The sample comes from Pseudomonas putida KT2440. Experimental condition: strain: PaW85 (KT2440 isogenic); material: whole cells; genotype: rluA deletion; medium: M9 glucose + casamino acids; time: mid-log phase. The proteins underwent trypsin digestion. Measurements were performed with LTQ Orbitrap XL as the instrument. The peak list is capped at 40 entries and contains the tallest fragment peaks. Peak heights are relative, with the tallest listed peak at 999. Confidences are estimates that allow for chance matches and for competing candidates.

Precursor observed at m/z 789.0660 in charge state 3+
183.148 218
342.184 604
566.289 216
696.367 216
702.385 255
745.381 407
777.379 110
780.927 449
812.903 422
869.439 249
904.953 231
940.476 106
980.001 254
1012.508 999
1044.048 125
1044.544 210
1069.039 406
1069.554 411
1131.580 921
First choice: MPLGSAALAGTTYPIDRELTC(cam)K
Confidence: 90%
Not ruled out: nothing close
Mods: carbamidomethylation on C21
Calculated monoisotopic mass: 2364.1818 Da
Precursor mass error: -2.4 ppm
Matched intensity: 69%
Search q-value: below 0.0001
Residues the ladder does not order: G4-S5, A7-L8, T11-Y13, P14-K22
Ions assigned: y9 (1131.580), y9 2+ (566.289), y13 2+ (777.379), y14 2+ (812.903), y16 2+ (904.953), y17 2+ (940.476), y19 2+ (1012.508), y20 2+ (1069.039), y21 3+ (745.381), b3 (342.184), b10 (869.439)